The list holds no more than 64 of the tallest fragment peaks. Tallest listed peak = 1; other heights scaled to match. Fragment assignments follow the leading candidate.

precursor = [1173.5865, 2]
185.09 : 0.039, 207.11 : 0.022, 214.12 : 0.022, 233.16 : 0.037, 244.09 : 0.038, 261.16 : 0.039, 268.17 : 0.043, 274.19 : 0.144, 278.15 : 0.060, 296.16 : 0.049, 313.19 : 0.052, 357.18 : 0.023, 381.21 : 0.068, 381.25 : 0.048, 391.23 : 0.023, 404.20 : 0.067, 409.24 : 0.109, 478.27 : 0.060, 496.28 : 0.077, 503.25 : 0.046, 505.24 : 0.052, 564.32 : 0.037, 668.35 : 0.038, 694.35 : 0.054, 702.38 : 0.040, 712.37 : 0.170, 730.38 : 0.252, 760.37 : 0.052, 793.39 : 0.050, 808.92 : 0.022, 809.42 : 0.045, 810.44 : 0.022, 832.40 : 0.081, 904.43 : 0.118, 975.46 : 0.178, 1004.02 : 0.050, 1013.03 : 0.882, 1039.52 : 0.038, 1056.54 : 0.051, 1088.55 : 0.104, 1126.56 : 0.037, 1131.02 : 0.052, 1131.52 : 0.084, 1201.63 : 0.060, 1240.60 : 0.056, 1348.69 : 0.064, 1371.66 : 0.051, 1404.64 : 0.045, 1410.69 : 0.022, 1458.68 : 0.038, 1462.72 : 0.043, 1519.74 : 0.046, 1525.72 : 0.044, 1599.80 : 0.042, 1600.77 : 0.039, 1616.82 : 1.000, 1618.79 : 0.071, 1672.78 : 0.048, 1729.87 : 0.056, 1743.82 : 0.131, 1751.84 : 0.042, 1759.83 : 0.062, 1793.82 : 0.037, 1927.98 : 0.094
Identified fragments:
y15 1616.82
y19 2+ 1013.03
b7 730.38
y9 975.46
b7-H2O 712.37
y2 274.19
y8 904.43
int. PPTL 409.24
y10 1088.55
y18 1927.98
y12 1348.69
y11 1201.63
int. PPT-H2O 278.15
y16 1729.87
y6 760.37
y20 2+ 1056.54
y19-H2O 2+ 1004.02
int. PPT 296.16
y4 503.25
y14 1519.74
b8-H2O 809.42
int. LPG 268.17
y13 1462.72
y15-NH3 1599.80
a7 702.38
int. SP 185.09
int. FL 261.16
int. FL-CO 233.16
y15 2+ 808.92
a2 207.11
Putative IDs:
- SFSPPTLPGNFLIAGSWANDVR	0.90
PTMs: none
Molecular formula: C108H160N28O31
Mass error: -9.4 ppm
Explained intensity: 70%
Backbone bonds with an ion: 15 of 21
Species: Homo sapiens
Observed mass: 2345.158 Da
Stretches of unproven order: S1-F2, P5-T6, G15-S16, W17-A18, N19-D20, V21-R22

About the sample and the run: The analysed material came from Homo sapiens. Recorded for this sample: run type: fraction series; material: cell lysate tryptic digest; method: 2D SCX-RP UHPLC-MS/MS, long gradients; fraction: SCX 50 mM salt step. Fragmentation by HCD.